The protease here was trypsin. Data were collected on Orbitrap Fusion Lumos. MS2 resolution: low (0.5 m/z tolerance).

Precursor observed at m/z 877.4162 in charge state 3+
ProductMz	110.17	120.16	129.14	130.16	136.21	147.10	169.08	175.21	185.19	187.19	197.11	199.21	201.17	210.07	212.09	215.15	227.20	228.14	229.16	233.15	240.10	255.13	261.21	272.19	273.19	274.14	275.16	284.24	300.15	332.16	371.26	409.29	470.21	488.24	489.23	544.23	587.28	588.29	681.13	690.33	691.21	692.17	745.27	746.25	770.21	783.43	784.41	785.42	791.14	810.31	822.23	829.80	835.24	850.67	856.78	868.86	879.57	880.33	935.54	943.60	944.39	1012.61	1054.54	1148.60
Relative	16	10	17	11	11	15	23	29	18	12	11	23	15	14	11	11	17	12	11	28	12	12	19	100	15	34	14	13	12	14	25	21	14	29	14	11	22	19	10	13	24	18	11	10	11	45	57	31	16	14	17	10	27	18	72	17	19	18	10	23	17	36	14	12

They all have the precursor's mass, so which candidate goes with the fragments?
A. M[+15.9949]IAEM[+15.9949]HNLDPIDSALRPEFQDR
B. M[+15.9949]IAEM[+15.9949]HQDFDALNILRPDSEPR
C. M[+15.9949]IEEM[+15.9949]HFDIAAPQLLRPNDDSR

B = M[+15.9949]IAEM[+15.9949]HQDFDALNILRPDSEPR.

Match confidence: 99%
Peak identities: imm(H) 110.17 | imm(F) 120.16 | y1 175.21 | y3^2 201.17 | a2 233.15 | b2 261.21 | y2 272.19 | b3 332.16 | y4-H2O 470.21 | y4 488.24 | y12^2 691.21 | b6 745.27 | y14^2 822.23 | y7 856.78 | y16^2 943.60